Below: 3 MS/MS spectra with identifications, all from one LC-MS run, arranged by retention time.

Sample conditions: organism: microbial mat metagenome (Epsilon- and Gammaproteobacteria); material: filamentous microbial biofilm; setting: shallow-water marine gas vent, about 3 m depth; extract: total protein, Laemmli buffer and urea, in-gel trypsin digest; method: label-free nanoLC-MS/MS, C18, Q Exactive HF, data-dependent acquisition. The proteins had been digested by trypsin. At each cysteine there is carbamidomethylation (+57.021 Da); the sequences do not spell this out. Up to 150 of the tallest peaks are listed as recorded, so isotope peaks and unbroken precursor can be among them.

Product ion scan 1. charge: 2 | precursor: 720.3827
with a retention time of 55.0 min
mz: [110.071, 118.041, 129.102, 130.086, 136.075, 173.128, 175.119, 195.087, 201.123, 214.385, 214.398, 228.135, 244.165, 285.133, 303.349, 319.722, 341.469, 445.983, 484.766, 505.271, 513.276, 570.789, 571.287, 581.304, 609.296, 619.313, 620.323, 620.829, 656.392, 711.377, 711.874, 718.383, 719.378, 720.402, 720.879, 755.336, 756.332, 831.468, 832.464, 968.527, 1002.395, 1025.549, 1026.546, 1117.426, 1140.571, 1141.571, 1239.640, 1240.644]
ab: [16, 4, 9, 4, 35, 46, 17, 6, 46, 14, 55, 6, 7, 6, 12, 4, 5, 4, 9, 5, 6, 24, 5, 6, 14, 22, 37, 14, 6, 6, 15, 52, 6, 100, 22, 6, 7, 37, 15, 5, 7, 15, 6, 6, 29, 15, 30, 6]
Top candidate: TVVDGHIVNTTAGR
Certainty: 99%
Alternative assignments: none
Modified residues: none
Elemental formula: C60H102N20O21
Calculated mass: 1438.7528 Da
Precursor mass error: -1.4 ppm
Observed mass: 1438.751 Da
Labelled peaks: 110.071 imm. H | 173.128 a2 | 175.119 y1 | 195.087 internal-GH | 201.123 b2 | 484.766 y9++ | 505.271 y5 | 513.276 y10++ | 570.789 y11++ | 571.287 y11++ iso1 | 581.304 a6 | 609.296 b6 | 619.313 y6 | 620.323 y12++ | 620.829 y12++ iso1 | 711.377 precursor-H2O++ | 711.874 precursor-NH3++ | 718.383 y7 | 831.468 y8 | 832.464 y8 iso1 | 968.527 y9 | 1025.549 y10 | 1026.546 y10 iso1 | 1140.571 y11 | 1141.571 y11 iso1 | 1239.640 y12 | 1240.644 y12 iso1

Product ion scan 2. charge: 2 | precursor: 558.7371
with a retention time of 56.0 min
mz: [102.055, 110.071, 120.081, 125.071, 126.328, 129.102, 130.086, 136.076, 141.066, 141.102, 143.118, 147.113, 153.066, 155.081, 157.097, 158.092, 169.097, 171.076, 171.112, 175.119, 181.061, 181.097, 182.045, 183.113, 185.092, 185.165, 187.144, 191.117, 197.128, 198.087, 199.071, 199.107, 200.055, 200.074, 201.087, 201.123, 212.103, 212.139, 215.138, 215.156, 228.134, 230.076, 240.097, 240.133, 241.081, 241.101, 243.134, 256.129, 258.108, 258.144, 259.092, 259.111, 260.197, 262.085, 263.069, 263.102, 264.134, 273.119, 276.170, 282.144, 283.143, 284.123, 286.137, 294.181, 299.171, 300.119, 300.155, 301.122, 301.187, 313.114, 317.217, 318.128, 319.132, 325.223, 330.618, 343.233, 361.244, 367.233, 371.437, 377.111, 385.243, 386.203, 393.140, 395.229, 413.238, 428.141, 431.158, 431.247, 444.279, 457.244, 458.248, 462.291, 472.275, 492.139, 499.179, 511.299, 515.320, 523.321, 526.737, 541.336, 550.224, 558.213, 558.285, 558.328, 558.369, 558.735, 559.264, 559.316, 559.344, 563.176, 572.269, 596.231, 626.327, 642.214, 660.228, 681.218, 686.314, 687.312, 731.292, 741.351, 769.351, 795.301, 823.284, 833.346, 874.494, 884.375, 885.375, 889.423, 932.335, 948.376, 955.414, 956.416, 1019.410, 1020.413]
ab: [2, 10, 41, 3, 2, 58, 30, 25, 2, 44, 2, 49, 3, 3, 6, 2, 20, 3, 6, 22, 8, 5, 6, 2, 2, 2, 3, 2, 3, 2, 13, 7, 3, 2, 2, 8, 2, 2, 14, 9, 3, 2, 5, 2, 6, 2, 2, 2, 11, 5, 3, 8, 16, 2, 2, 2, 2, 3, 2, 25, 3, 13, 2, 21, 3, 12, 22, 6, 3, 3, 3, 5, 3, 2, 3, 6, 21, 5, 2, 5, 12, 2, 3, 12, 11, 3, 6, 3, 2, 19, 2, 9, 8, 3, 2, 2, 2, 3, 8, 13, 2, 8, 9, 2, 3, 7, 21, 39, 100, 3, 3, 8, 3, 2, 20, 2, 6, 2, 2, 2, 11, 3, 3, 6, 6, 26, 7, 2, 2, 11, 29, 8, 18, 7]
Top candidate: PADM(+15.99)NDYFK
Certainty: 99%
Alternative assignments: none
Modified residues: oxidation on M4
Elemental formula: C49H69N11O17S
Calculated mass: 1115.4594 Da
Precursor mass error: +0.3 ppm
Observed mass: 1115.460 Da
Labelled peaks: 120.081 imm. F | 129.102 y1-H2O | 130.086 y1-NH3 | 136.076 imm. Y | 141.102 a2 | 147.113 y1 | 169.097 b2 | 256.129 a3 | 276.170 y2-H2O | 284.123 b3 | 294.181 y2 | 377.111 internal-DM(+15.99)N | 393.140 internal-NDY | 431.158 b4 | 457.244 y3 | 458.248 y3 iso1 | 492.139 internal-DM(+15.99)ND | 526.737 precursor-CH4SO++ | 550.224 precursor-NH3++ | 558.735 precursor++ | 572.269 y4 | 596.231 b6-CH4SO | 642.214 b6-H2O | 660.228 b6 | 686.314 y5 | 687.312 y5 iso1 | 769.351 y6-CH4SO | 795.301 a7 | 823.284 b7 | 833.346 y6 | 884.375 y7-CH4SO | 885.375 y7-CH4SO iso1 | 948.376 y7 | 955.414 y8-CH4SO | 956.416 y8-CH4SO iso1 | 1019.410 y8 | 1020.413 y8 iso1

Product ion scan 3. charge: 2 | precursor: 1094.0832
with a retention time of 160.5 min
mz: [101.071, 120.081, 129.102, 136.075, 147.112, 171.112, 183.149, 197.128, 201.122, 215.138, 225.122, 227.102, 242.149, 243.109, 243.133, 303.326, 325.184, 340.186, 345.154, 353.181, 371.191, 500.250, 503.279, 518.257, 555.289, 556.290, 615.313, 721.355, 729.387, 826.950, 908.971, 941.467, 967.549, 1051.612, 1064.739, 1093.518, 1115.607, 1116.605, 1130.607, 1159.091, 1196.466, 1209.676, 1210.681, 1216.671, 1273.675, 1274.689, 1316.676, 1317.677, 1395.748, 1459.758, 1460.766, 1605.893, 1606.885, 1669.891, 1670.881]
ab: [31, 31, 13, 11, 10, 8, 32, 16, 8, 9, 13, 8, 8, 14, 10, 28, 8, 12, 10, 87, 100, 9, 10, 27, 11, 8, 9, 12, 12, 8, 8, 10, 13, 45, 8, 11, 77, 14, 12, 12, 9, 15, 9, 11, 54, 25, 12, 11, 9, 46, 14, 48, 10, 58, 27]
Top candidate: ELQFPIWGTPLALAM(+15.99)IENK
Certainty: 99%
Alternative assignments: none
Modified residues: oxidation on M15
Elemental formula: C102H159N23O28S
Calculated mass: 2186.1446 Da
Precursor mass error: +3.3 ppm
Observed mass: 2186.152 Da
Labelled peaks: 101.071 imm. Q | 120.081 imm. F | 129.102 y1-H2O | 147.112 y1 | 215.138 a2 | 225.122 b2-H2O | 242.149 internal-LQ | 243.133 b2 | 345.154 internal-WGT | 353.181 b3-H2O | 371.191 b3 | 500.250 b4-H2O | 503.279 y4 | 518.257 b4 | 555.289 internal-PIWGT | 556.290 internal-PIWGT iso1 | 615.313 b5 | 721.355 y6 | 1051.612 y10-CH4SO | 1115.607 y10 | 1116.605 y10 iso1 | 1209.676 y12-CH4SO | 1210.681 y12-CH4SO iso1 | 1273.675 y12 | 1274.689 y12 iso1 | 1395.748 y13-CH4SO | 1459.758 y13 | 1460.766 y13 iso1 | 1605.893 y15-CH4SO | 1606.885 y15-CH4SO iso1 | 1669.891 y15 | 1670.881 y15 iso1